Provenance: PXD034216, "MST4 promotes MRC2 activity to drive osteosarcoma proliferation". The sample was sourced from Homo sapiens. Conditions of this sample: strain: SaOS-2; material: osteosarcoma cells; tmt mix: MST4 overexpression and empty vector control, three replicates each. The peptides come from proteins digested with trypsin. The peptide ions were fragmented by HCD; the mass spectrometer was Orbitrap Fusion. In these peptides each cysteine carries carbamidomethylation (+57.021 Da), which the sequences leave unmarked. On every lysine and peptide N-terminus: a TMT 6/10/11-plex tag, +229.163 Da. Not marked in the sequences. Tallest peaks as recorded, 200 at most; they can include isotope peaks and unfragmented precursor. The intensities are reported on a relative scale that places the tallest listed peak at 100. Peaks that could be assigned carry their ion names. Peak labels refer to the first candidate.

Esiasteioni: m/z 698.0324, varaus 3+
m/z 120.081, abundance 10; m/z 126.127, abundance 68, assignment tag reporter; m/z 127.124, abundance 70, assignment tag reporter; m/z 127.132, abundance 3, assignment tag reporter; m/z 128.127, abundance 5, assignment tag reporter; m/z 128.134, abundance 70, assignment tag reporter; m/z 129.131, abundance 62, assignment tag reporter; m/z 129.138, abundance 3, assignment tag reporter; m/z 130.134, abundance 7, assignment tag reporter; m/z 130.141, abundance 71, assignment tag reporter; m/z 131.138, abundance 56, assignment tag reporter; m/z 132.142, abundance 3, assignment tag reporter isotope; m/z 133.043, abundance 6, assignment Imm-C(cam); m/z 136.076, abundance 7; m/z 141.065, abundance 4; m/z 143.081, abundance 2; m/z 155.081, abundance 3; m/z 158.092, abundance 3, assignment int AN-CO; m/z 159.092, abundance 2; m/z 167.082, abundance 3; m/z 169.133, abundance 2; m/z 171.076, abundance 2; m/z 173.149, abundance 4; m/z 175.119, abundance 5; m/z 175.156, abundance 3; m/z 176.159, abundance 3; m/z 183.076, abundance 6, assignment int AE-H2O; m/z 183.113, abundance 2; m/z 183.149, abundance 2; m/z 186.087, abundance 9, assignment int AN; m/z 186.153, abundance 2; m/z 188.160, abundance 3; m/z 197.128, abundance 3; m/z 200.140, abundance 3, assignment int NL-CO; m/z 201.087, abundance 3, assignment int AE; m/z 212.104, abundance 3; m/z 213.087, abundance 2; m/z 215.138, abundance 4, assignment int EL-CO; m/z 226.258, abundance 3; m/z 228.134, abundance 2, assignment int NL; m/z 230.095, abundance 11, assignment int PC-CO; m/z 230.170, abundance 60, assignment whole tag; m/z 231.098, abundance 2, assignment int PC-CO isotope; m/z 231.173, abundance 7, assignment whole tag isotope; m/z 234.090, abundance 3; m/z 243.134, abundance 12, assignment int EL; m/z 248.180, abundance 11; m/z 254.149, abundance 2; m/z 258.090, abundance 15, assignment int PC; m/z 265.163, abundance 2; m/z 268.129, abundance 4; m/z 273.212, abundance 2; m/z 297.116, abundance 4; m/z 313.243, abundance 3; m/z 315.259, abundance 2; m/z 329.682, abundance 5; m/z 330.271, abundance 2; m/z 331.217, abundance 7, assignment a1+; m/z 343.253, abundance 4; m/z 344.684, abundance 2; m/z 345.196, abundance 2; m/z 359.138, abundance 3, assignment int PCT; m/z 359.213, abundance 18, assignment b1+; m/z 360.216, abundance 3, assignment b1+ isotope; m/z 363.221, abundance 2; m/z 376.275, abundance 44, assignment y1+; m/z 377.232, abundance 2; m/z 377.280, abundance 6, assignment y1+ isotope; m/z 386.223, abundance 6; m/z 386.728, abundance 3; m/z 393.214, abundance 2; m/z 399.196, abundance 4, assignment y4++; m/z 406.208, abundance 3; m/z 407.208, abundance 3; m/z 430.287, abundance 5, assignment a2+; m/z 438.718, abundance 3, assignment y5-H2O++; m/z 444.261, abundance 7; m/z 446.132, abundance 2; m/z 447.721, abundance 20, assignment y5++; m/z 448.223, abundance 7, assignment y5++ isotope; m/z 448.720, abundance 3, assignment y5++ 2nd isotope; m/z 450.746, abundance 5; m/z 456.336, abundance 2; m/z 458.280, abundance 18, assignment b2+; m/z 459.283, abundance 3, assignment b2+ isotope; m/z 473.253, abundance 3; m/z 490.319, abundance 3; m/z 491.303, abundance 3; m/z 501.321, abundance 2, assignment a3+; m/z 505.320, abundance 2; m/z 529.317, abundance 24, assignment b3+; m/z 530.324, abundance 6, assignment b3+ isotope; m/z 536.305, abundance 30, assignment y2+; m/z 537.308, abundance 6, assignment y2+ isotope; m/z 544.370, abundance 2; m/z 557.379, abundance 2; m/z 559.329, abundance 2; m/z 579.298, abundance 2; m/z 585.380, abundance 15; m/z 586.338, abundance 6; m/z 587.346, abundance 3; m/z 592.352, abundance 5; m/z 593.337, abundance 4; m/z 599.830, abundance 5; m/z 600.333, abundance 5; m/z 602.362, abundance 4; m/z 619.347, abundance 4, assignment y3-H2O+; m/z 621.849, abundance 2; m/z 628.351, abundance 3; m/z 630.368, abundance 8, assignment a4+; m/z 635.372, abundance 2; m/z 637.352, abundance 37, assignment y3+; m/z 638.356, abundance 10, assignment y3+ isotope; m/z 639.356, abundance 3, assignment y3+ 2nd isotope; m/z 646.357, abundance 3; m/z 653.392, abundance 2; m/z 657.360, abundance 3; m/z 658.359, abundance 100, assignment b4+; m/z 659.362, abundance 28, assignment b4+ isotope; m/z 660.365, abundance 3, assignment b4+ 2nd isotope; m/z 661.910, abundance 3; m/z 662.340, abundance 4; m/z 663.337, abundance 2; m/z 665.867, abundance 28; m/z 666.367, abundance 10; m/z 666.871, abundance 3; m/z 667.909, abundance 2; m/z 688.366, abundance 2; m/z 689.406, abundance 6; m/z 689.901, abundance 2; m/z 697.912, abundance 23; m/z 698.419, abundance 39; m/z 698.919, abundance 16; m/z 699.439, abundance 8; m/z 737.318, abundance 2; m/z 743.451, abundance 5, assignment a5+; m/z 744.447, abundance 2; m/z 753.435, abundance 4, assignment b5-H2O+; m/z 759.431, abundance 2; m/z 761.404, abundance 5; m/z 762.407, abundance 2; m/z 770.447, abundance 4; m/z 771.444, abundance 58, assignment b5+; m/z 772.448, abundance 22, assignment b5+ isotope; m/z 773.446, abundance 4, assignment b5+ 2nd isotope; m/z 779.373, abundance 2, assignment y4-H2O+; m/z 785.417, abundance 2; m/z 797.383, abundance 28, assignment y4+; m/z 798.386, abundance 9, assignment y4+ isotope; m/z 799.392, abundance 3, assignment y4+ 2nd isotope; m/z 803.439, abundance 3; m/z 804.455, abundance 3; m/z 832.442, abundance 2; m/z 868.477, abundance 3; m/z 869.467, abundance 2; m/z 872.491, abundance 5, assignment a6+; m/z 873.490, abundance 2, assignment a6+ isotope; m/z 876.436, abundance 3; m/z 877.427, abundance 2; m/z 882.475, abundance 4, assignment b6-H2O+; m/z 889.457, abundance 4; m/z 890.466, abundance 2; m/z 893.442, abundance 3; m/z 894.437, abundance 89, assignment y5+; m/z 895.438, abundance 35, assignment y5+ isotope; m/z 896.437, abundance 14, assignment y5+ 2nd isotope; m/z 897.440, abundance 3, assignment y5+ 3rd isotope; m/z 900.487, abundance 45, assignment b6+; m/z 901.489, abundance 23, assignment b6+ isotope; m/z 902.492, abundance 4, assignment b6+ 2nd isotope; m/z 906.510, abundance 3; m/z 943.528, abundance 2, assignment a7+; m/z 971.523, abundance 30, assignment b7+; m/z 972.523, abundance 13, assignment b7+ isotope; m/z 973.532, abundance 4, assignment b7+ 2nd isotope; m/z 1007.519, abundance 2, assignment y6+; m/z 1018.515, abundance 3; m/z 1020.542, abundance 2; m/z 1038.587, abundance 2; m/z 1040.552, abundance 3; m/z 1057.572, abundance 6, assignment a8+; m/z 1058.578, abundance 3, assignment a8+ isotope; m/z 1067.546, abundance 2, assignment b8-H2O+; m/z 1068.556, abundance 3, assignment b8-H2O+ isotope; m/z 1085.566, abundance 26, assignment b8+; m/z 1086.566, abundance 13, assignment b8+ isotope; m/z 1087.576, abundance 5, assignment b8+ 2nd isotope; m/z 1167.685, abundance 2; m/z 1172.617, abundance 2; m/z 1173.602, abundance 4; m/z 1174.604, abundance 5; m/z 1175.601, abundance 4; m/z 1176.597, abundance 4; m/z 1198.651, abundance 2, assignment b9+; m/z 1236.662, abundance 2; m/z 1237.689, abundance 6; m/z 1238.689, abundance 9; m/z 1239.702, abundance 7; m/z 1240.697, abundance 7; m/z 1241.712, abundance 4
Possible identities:
1. EVAELEANLPCTCK	very strong
PTMs: only the fixed ones
Calculated mass: 2091.0746 Da
Backbone bonds with an ion: 13 of 13
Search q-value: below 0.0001
From protein: NEDD8-conjugating enzyme UBE2F (UBE2F, Q969M7)
Neutral mass: 2091.075 Da